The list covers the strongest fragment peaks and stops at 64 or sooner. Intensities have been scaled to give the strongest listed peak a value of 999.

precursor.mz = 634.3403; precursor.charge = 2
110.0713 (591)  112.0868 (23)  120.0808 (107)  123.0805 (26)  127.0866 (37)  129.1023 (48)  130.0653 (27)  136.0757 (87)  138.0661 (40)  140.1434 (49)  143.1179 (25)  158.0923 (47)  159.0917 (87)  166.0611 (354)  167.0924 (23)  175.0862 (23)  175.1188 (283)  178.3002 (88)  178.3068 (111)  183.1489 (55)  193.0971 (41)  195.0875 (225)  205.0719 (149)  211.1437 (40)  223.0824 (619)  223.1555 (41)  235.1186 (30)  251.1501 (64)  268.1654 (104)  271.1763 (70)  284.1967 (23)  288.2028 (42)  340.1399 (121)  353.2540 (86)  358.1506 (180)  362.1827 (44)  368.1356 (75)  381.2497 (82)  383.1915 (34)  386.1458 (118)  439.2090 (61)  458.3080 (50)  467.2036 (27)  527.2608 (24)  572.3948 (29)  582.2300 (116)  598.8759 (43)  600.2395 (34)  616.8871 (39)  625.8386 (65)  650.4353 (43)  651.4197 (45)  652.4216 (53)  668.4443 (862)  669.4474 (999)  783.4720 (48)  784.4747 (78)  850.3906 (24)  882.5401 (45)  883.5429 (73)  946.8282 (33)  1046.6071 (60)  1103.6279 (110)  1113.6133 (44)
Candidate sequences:
  [Formyl]-HGYVDPLGILR | probable, 85%
  none of these | unlikely, 15%
Modifications: formylation on the N-terminus | Explained intensity: 61% | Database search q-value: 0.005 | Source protein: Uncharacterized protein (O3P69_006335, A0AAW0U1Y2) | Measured neutral mass: 1266.666 Da | Residues whose order the peaks leave open: P6-L7, G8-I9
Fragment matches: 110.0713 -> imm. H | 112.0868 -> imm. R-NH3 | 136.0757 -> imm. Y | 138.0661 -> a1 | 158.0923 -> y1-NH3 | 166.0611 -> b1 | 175.1188 -> y1 | 183.1489 -> internal-PL-CO | 195.0875 -> a2 | 205.0719 -> b2-H2O | 211.1437 -> internal-PL | 223.0824 -> b2 | 268.1654 -> internal-PLG | 271.1763 -> y2-NH3 | 284.1967 -> internal-LGI | 288.2028 -> y2 | 358.1506 -> a3 | 368.1356 -> b3-H2O | 381.2497 -> internal-PLGI | 383.1915 -> internal-DPLG | 386.1458 -> b3 | 458.3080 -> y4 | 467.2036 -> b4-H2O | 582.2300 -> b5-H2O | 600.2395 -> b5 | 651.4197 -> y6-NH3 | 668.4443 -> y6 | 783.4720 -> y7 | 882.5401 -> y8

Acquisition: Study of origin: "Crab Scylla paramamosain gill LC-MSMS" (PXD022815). The specimen is from Scylla paramamosain. The protein sample was treated with trypsin for digestion. Mass spectrometer: Orbitrap Fusion Lumos. Fragmentation method: HCD.